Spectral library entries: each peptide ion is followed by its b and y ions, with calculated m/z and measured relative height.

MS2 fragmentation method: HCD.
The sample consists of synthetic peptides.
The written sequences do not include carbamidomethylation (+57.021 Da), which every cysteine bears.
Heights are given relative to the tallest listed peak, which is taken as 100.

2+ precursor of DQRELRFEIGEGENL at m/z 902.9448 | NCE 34
132.1019 2 y1
244.0928 10 b2
246.1448 8 y2
400.1939 5 b3
529.2365 6 b4
537.7700 10 b8++
594.3120 2 b9++
618.2729 3 y6
622.8228 2 b10++
642.3206 2 b5
687.3441 11 b11++
715.8548 3 b12++
731.3570 3 y7
780.3761 34 b13++
781.4021 9 y13++
798.4217 2 b6
837.3975 14 b14++
845.4314 100 y14++
1163.5691 2 y10
1276.6532 3 y11
1405.6958 2 y12

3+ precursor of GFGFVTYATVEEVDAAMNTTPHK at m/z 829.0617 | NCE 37
147.1128 10 y1
205.0972 64 b2
262.1186 62 b3
284.1717 25 y2
381.2245 100 y3
409.1870 13 b4
482.2722 9 y4
508.2554 4 b5
583.3198 16 y5
609.3031 4 b6
697.3628 21 y6
828.4033 27 y7
899.4404 25 y8
970.4775 24 y9
1085.5044 43 y10
1184.5729 18 y11
1313.6155 15 y12
1442.6580 21 y13
1541.7264 7 y14

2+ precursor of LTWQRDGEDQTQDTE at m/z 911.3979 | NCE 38
148.0604 33 y1
215.1390 16 b2
249.1081 29 y2
685.3780 10 b5
800.4050 17 b6
857.4265 8 b7
986.4690 29 b8
1101.4960 100 b9
1229.5546 18 b10
1293.5189 5 y11
1330.6022 5 b11
1458.6608 4 b12
1573.6877 6 b13
1607.6569 3 y13

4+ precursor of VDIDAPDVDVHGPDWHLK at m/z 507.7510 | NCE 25
215.1026 26 b2
260.1969 1 y2
292.1712 2 y4++
328.1867 2 b3
434.8912 8 y11+++
443.2137 9 b4
495.2512 7 y8++
505.5844 100 y13+++
514.2507 16 b5
529.2634 14 y14+++
544.7855 13 y9++
583.3351 7 y4
602.2989 28 y10++
605.3004 5 y16+++
611.3035 2 b6
651.8331 22 y11++
709.3466 44 y12++
757.8730 59 y13++
793.3915 20 y14++
795.4148 2 y6
850.9050 36 y15++
852.4363 12 y7
989.4952 4 y8

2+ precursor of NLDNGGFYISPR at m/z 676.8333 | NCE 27
175.1190 4 y1
228.1343 75 b2
272.1717 28 y2
343.1612 19 b3
359.2037 87 y3
457.2041 7 b4
472.2878 29 y4
514.2256 5 b5
571.2471 2 b6
619.8118 4 y11++
635.3511 46 y5
718.3155 3 b7
782.4196 18 y6
839.4410 24 y7
881.3788 3 b8
896.4625 42 y8
994.4629 4 b9
1010.5054 48 y9
1125.5323 100 y10

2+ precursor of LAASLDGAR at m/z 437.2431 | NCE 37
175.1190 28 y1
185.1284 53 b2
246.1561 1 y2
256.1656 4 b3
303.1775 100 y3
418.2045 22 y4
531.2885 14 y5
618.3206 36 y6
689.3577 67 y7
760.3948 37 y8